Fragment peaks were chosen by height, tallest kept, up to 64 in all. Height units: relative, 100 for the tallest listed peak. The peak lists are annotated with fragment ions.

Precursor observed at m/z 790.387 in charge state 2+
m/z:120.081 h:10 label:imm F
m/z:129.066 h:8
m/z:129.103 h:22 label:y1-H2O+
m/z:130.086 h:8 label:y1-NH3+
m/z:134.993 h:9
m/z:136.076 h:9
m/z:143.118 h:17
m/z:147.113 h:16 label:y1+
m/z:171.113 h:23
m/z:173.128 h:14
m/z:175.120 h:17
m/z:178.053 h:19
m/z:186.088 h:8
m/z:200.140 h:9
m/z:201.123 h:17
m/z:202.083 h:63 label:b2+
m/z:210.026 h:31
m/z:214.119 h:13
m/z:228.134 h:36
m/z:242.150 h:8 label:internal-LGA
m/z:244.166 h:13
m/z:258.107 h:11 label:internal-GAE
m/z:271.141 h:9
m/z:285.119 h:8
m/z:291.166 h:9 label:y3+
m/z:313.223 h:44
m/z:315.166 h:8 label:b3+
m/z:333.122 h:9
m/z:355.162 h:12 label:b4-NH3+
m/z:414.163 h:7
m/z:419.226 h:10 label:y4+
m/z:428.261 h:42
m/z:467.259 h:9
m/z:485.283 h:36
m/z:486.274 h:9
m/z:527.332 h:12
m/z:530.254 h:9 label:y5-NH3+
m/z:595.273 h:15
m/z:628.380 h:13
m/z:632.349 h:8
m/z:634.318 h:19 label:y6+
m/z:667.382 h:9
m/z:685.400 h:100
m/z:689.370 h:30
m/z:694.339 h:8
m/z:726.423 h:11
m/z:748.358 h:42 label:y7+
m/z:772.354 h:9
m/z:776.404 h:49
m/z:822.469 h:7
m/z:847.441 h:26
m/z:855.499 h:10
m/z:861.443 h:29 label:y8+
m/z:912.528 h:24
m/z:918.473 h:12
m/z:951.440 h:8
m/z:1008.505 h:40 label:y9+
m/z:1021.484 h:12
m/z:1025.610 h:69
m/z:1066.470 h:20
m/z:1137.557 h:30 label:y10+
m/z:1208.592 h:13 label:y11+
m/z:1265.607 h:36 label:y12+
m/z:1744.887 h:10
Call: SNLGAEFINSQQGSK [99%]
Modifications: none | Formula: C66H106N20O25 | Bond coverage: 11 of 14 | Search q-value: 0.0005 | Protein: Heat shock protein 104 (HSP104, P31539) | Residues: 727-741 | Species: Saccharomyces cerevisiae | Cleavage: one end was not made by the enzyme | Residues the ladder does not order: S1-N2, S10-Q11, G13-S14

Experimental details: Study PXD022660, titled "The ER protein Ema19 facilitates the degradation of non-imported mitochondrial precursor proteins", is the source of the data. Organisms in this study: Chlamydomonas reinhardtii and Saccharomyces cerevisiae. Experimental condition: material: cell lysate; medium: full medium with 2% glucose; extract: GFP-Trap co-immunoprecipitation, on-bead tryptic digest. Protein digestion was performed with trypsin. MS used: Q Exactive HF. These are deconvoluted peaks, so an ion of higher charge, the precursor included, can appear at its 1+ m/z.